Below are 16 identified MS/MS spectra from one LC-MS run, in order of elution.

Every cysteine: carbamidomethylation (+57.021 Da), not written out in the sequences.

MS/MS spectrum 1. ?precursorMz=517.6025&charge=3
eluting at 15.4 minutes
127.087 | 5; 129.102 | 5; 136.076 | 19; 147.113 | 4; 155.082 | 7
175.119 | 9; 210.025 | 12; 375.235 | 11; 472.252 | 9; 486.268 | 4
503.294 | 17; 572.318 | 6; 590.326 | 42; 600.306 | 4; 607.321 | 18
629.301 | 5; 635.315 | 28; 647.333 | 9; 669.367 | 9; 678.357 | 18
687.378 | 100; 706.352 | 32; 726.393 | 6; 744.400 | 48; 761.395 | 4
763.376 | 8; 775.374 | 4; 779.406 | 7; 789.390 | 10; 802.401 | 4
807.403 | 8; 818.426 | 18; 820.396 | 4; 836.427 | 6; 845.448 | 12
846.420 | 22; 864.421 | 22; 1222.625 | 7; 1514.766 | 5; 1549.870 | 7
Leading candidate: VRDTYATGPSQTVR
Conf.: 0.99
Modified residues: none; Mass error: +0.5 ppm; Stretches of unproven order: V1-T4, T12-V13
Explained peaks: GP-CO internal 127.087; imm. Y 136.076; GP internal 155.082; y1 175.119; y3 375.235; b4 472.252; y4-NH3 486.268; y4 503.294; y5-H2O 572.318; y5 590.326; a5 607.321; b5 635.315; y6-H2O 669.367; a6 678.357; y6 687.378; b6 706.352; y7-H2O 726.393; y7 744.400; a7 779.406; b7-H2O 789.390; b7 807.403; a8 836.427; y8 845.448; b8 864.421

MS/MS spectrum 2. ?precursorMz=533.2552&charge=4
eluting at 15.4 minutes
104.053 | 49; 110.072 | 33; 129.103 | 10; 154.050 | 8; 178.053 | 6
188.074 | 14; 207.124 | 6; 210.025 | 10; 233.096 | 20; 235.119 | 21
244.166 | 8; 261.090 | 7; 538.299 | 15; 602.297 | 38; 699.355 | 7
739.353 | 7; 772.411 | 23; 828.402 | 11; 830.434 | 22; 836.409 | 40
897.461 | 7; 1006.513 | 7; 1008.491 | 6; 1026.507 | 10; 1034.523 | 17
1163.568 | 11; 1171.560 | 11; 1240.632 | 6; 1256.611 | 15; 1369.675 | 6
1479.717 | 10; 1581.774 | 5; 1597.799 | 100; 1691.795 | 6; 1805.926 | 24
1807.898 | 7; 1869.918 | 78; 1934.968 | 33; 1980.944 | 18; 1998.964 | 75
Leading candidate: MESNRPLMPTHPHPNM[Oxidation]PK
Conf.: 0.90
Modified residues: oxidation on M16; Mass error: -2.4 ppm; Stretches of unproven order: S3-L7, P9-H11, P14-M16, P17-K18
Explained peaks: imm. M 104.053; imm. H 110.072; y1-H2O 129.103; HP-CO internal 207.124; a2 233.096; HP internal 235.119; y2 244.166; b2 261.090; y5-CH4SO 538.299; y5 602.297; y6 739.353; y7-CH4SO 772.411; b7 828.402; y7 836.409; y10 1171.560; y16-CH4SO 1805.926; y16 1869.918; y17-CH4SO 1934.968; y17-H2O 1980.944; y17 1998.964

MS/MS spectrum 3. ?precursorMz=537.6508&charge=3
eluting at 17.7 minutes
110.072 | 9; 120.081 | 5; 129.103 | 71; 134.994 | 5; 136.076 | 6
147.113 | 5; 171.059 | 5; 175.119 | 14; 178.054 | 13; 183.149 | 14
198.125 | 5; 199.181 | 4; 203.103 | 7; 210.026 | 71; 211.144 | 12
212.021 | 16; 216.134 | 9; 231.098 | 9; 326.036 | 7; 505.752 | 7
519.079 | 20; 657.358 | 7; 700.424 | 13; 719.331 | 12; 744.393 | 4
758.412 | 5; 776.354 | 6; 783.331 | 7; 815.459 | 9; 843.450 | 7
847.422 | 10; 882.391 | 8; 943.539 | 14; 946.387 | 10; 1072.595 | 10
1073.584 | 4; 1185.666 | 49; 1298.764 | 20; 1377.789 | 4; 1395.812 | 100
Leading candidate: SKPLIEKDFHLKR
Conf.: 0.99
Modified residues: none; Mass error: +0.1 ppm; Stretches of unproven order: S1-K2, F9-K12
Explained peaks: imm. H 110.072; imm. F 120.081; y1 175.119; PL-CO internal 183.149; b2-H2O 198.125; PL internal 211.144; b2 216.134; y5 700.424; y6 815.459; y7 943.539; y8 1072.595; y9 1185.666; y10 1298.764; y11-H2O 1377.789; y11 1395.812

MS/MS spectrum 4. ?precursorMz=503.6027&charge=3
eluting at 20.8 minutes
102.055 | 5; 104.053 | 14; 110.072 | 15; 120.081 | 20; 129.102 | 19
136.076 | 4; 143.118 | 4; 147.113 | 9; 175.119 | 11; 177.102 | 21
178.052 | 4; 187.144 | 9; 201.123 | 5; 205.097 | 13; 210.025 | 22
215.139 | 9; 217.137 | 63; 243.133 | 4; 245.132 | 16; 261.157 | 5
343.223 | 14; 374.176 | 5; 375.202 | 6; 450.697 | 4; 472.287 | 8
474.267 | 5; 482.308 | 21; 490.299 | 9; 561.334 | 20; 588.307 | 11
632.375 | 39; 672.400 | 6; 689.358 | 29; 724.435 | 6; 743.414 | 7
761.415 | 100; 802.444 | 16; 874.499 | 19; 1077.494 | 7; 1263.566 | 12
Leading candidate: ERHAGSFDIIHVK
Conf.: 0.90
Modified residues: none; Mass error: -2.2 ppm; Stretches of unproven order: E1-F7, I9-V12
Explained peaks: a1 102.055; imm. H 110.072; imm. F 120.081; y1-H2O 129.102; y1 147.113; b8^2 450.697; y6 724.435
Probable second peptide in the scan: MLEAATTIR, charge 2, m/z 503.27; its peaks: y1 175.119; b2 245.132; b3 374.176; y4 490.299; y5 561.334; y6 632.375; y7 761.415; y8 874.499

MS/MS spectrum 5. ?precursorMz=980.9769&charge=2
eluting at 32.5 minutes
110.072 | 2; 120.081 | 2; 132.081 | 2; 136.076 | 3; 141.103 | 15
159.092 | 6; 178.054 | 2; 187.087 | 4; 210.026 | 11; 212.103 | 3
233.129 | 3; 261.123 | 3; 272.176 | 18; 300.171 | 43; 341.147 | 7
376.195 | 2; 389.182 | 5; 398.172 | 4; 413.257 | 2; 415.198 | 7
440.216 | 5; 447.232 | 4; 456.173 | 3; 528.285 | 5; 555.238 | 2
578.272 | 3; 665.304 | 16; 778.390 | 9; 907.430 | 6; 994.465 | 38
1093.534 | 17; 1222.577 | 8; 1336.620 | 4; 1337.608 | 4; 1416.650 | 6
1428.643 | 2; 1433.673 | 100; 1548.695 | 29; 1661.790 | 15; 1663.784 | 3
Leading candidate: IWLDPNEVSEISMANSR
Conf.: 0.99
Modified residues: none; Mass error: +1.6 ppm; Stretches of unproven order: I1-W2, N15-R17
Explained peaks: imm. W 159.092; PN internal 212.103; a2 272.176; b2 300.171; PNE internal 341.147; y3 376.195; b3 413.257; WLD internal 415.198; LDPN internal 440.216; y4 447.232; DPNE internal 456.173; b4 528.285; y5 578.272; y6 665.304; y7 778.390; y8 907.430; y9 994.465; y10 1093.534; y11 1222.577; y12 1336.620; y13-NH3 1416.650; y13 1433.673; y14 1548.695; y15 1661.790

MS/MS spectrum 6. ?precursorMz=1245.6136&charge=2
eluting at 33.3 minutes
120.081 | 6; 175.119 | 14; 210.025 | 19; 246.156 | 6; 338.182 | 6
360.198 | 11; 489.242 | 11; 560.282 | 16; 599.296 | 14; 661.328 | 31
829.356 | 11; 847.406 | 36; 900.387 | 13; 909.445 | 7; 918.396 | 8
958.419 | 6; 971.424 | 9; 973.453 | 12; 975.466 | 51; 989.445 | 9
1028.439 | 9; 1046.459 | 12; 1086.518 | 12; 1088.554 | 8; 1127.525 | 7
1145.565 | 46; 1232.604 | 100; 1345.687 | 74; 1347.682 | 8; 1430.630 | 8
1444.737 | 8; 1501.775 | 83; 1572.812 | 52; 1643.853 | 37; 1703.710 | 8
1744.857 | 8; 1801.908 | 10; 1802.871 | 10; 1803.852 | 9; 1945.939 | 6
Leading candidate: VLGCDGSGTAAGVISGIQWTAENAR
Conf.: 0.90
Modified residues: only the fixed ones; Mass error: +6.3 ppm; Stretches of unproven order: V1-S7, G8-T9
Explained peaks: y1 175.119; y2 246.156; y3 360.198; y4 489.242; y5 560.282; y6 661.328; b9-H2O 829.356; y7 847.406; b10-H2O 900.387; b10 918.396; b11-H2O 971.424; y8 975.466; b11 989.445; b12-H2O 1028.439; b12 1046.459; y9 1088.554; b13-H2O 1127.525; y10 1145.565; y11 1232.604; y12 1345.687; y14 1501.775; y15 1572.812; y16 1643.853; y18 1801.908

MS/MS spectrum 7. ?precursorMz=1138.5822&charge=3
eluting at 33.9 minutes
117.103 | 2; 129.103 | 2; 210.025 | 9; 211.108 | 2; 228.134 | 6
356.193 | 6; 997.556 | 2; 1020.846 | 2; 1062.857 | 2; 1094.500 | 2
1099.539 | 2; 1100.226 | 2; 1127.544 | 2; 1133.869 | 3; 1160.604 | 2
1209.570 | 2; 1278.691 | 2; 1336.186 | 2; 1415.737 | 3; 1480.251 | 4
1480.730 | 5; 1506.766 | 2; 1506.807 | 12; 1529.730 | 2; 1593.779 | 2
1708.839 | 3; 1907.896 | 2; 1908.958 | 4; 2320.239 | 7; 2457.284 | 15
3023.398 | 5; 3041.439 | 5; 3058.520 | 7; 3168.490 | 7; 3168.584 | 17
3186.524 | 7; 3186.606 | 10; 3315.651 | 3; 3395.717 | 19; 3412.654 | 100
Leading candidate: VQQVECNVHNLALSLSDTRHDFLYNSLLK
Conf.: 0.90
Modified residues: only the fixed ones; Mass error: +1.5 ppm; Stretches of unproven order: V1-Q2, C6-N7, N10-L13, S14-L15, S16-D17, T18-D21, F22-S26, L27-K29
Explained peaks: y1-H2O 129.103; b2-NH3 211.108; b2 228.134; b3 356.193; y8 997.556; b9 1094.500; y20^2 1160.604; y22^2 1278.691; y24^2 1415.737; y25^2 1480.251; y12 1506.807; y27^2 1593.779; y14 1708.839; b17 1907.896; y16 1908.958; y20 2320.239; y21 2457.284; b26-H2O 3023.398; b26 3041.439; y26 3058.520; y27-H2O 3168.584; y27 3186.606

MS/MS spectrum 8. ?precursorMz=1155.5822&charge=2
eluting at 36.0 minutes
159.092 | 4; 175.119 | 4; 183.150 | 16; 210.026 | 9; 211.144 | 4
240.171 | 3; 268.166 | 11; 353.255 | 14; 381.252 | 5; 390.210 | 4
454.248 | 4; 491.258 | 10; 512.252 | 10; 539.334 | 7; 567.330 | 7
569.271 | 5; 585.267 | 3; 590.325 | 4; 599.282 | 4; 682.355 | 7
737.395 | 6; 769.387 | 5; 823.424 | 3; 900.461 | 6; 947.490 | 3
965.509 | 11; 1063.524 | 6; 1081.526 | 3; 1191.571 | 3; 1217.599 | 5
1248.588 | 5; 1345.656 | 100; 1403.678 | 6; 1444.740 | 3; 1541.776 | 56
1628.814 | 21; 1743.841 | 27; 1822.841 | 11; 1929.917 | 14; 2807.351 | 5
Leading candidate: LGPIWDSPVPGQYYFVTGGTR
Conf.: 0.99
Modified residues: none; Mass error: +0.8 ppm; Stretches of unproven order: L1-P3, G18-T20
Explained peaks: imm. W 159.092; y1 175.119; PI-CO internal 183.150; PI internal 211.144; a3 240.171; b3 268.166; a4 353.255; b4 381.252; y4 390.210; GPIW internal 454.248; y5 491.258; PIWD internal 512.252; a5 539.334; b5 567.330; y6 590.325; PIWDS internal 599.282; b6 682.355; y7 737.395; b7 769.387; y8 900.461; b9-H2O 947.490; b9 965.509; y9 1063.524; y10 1191.571; y11 1248.588; y12 1345.656; y13 1444.740; y14 1541.776; y15 1628.814; y16 1743.841; y17 1929.917

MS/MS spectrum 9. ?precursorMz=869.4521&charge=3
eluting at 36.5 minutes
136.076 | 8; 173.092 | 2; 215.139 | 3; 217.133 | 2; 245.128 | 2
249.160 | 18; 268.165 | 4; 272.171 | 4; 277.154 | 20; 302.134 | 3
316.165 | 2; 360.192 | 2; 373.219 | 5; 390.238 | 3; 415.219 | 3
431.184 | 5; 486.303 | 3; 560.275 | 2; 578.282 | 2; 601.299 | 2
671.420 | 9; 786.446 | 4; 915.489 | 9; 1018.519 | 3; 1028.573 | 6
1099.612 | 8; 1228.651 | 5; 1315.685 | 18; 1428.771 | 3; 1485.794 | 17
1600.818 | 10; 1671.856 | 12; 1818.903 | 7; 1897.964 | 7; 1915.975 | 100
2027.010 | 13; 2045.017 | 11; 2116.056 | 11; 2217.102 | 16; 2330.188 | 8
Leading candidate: LYLTAEPFADGLSEAIEDGKITPR
Conf.: 0.99
Modified residues: none; Mass error: +2.7 ppm; Stretches of unproven order: L1-Y2, P7-F8, G19-K20, P23-R24
Explained peaks: imm. Y 136.076; TA internal 173.092; LT internal 215.139; PF-CO internal 217.133; PF internal 245.128; a2 249.160; y2 272.171; b2 277.154; TAE internal 302.134; PFA internal 316.165; y3 373.219; b3 390.238; LTAE internal 415.219; y4 486.303; PFADGL internal 601.299; y6 671.420; y7 786.446; y8 915.489; y9 1028.573; y10 1099.612; y11 1228.651; y12 1315.685; y13 1428.771; y14 1485.794; y15 1600.818; y16 1671.856; y18-H2O 1897.964; y18 1915.975; y19-H2O 2027.010; y19 2045.017; y20 2116.056; y21 2217.102; y22 2330.188

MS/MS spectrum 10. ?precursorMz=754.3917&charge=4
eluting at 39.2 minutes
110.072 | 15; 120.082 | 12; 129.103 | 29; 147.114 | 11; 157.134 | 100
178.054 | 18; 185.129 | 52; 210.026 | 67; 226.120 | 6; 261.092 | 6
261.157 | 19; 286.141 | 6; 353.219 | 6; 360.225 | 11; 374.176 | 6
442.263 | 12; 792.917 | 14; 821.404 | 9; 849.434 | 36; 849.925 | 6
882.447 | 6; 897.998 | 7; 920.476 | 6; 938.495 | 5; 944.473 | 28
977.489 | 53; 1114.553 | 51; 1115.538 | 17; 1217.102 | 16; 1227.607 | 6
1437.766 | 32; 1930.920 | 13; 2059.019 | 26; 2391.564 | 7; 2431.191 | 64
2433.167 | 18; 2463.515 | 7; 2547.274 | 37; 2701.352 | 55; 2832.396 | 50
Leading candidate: ALEGVIMELKDCAFPLLHGVTASSDVNK
Conf.: 0.90
Modified residues: only the fixed ones; Mass error: +4.1 ppm; Stretches of unproven order: A1-L2, G4-L9, D11-A13, P15-L17, T21-D25
Explained peaks: imm. H 110.072; imm. F 120.082; y1-H2O 129.103; y1 147.114; a2 157.134; b2 185.129; ME internal 261.092; y2 261.157; EGV internal 286.141; y3 360.225; IME internal 374.176; y15^2 792.917; y8 821.404; y9 920.476; b9-H2O 938.495; y10 977.489; y11 1114.553; y14 1437.766; y18 1930.920; y19 2059.019; y25 2701.352

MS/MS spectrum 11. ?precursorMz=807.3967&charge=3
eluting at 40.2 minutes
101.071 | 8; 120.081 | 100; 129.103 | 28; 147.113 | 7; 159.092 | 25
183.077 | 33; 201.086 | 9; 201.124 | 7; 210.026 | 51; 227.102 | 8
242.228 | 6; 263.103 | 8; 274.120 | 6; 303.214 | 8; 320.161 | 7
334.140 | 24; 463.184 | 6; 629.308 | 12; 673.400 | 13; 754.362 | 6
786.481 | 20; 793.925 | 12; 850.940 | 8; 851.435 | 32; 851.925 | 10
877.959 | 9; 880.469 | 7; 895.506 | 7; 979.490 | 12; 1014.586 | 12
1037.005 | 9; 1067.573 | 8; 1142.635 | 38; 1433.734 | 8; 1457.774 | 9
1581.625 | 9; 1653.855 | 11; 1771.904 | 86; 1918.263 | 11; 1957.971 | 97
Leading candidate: [Acetyl]-SAFDWANESEVQEVLEQIRK
Conf.: 0.99
Modified residues: acetylation on the N-terminus; Mass error: +1.1 ppm; Stretches of unproven order: S1-A2, S9-V11, E13-V14, E16-I18
Explained peaks: imm. Q 101.071; imm. F 120.081; y1-H2O 129.103; y1 147.113; imm. W 159.092; b2-H2O 183.077; b2 201.086; FD internal 263.103; y2 303.214; a3 320.161; AFD internal 334.140; b4 463.184; y5 673.400; y6 786.481; y13^2 793.925; y14^2 850.940; y15-NH3^2 877.959; y16^2 979.490; y8 1014.586; y17^2 1037.005; y9 1142.635; y12 1457.774; y15 1771.904; y16 1957.971

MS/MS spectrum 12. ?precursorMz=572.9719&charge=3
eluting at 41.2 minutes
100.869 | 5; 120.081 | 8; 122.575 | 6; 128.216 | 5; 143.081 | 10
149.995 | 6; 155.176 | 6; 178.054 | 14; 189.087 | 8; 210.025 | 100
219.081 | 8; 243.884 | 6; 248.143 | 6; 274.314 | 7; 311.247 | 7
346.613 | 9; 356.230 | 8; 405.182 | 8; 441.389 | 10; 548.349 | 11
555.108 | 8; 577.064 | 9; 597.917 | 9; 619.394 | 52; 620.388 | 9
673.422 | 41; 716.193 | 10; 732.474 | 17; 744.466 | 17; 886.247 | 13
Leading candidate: M[Oxidation]ASPPDEGALIAFLLR
Conf.: 0.90
Modified residues: oxidation on M1; Mass error: +1.3 ppm; Stretches of unproven order: M1-A2, S3-L10, F13-R16
Explained peaks: imm. F 120.081; b2 219.081; y4 548.349; y5 619.394; y6 732.474

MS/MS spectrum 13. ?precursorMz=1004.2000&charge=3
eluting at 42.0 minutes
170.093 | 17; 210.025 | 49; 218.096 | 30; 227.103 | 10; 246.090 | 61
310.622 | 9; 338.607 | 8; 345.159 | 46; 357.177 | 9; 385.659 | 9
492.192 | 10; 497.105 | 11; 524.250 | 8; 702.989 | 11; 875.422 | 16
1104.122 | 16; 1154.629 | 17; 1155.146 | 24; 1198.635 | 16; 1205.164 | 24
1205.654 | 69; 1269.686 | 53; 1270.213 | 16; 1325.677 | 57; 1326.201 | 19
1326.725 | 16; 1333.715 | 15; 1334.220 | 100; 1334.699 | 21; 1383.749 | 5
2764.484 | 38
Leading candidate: NMVQETTSLLLDVLKGNKPEEGPLQTR
Conf.: 0.90
Modified residues: none; Mass error: -0.8 ppm; Stretches of unproven order: N1-M2, S8-K15, G16-N17, K18-R27
Explained peaks: a2 218.096; b2 246.090; b3 345.159; VQE internal 357.177; y20^2 1104.122; y10 1154.629; y22^2 1205.164; y23^2 1269.686; y12 1325.677; y24^2 1333.715

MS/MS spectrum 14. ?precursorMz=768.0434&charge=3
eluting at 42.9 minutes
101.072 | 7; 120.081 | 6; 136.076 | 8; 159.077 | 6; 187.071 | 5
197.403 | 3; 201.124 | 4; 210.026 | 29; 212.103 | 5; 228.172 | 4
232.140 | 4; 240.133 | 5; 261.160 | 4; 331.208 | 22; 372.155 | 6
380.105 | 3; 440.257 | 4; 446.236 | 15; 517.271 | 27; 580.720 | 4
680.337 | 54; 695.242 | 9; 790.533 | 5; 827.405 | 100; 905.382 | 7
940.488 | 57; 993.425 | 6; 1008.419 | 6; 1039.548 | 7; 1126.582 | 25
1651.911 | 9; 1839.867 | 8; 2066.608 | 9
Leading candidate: DAQGCYPISIASVIFYADVGR
Conf.: 0.99
Modified residues: only the fixed ones; Mass error: -0.7 ppm; Stretches of unproven order: D1-A2, Q3-G4, C5-Y6, P7-I8, S9-A11, G20-R21
Explained peaks: imm. Q 101.072; imm. F 120.081; imm. Y 136.076; a2 159.077; b2 187.071; IS internal 201.124; y2 232.140; IF internal 261.160; y3 331.208; b4 372.155; y4 446.236; y5 517.271; y6 680.337; b6 695.242; y7 827.405; b8 905.382; y8 940.488; y9 1039.548; y10 1126.582; b17-NH3 1839.867

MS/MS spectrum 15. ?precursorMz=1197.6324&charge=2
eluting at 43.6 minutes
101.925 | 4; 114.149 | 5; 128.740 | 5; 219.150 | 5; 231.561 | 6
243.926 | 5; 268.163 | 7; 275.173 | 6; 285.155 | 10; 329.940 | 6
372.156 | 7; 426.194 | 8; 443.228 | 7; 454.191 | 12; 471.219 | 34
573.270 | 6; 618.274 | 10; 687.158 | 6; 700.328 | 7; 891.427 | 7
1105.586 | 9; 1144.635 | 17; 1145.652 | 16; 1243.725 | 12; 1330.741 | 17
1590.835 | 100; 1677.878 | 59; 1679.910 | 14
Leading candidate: ADANVFVSPYSVGTALALTLEGAK
Conf.: 0.90
Modified residues: none; Mass error: +1.0 ppm; Stretches of unproven order: A1-N4, F6-V7, S8-Y10, G13-E21, G22-K24
Explained peaks: y3 275.173; ANV internal 285.155; b4 372.156; b5-NH3 454.191; b5 471.219; b7-NH3 700.328; y12 1144.635; y13 1243.725; y14 1330.741; y17 1677.878

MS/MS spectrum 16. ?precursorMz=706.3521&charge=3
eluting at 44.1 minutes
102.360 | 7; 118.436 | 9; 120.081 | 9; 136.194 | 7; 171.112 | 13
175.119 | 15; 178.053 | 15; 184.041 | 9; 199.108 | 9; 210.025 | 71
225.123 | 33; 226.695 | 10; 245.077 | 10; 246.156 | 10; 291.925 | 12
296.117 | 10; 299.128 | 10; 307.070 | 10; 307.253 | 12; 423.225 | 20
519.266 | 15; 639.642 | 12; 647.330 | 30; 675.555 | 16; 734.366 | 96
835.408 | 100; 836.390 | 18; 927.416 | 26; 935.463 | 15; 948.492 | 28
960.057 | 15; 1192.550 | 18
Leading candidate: [Acetyl]-SLPTIEELEDLTSQCLAR
Conf.: 0.90
Modified residues: acetylation on the N-terminus; Mass error: -0.6 ppm; Stretches of unproven order: S1-D10, C15-L16
Explained peaks: PT-CO internal 171.112; y1 175.119; PT internal 199.108; b2-H2O 225.123; ED internal 245.077; y2 246.156; b4-H2O 423.225; y4 519.266; y5 647.330; y6 734.366; y7 835.408; y8 948.492

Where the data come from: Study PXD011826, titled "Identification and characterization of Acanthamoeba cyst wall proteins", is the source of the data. Organism(s): Acanthamoeba castellanii str. Neff. Proteomic identification of cyst wall proteins of Acanthamoeba castellanii from purified mature cyst walls. Biological replicates were digested in solution or in gel with trypsin or chymotrypsin and analysed by LC-MS/MS to identify lectin families. Cysts bead-beaten, cyst walls purified on Percoll gradient and membrane filtration, reduced, alkylated, trypsin or chymotrypsin digestion; C18 nanoUPLC, 2-40% ACN gradient 40 or 90 min, Q Exactive or Q Exactive HF, data-dependent. Sample conditions: strain: Neff; material: purified mature cyst walls. The digestion used trypsin.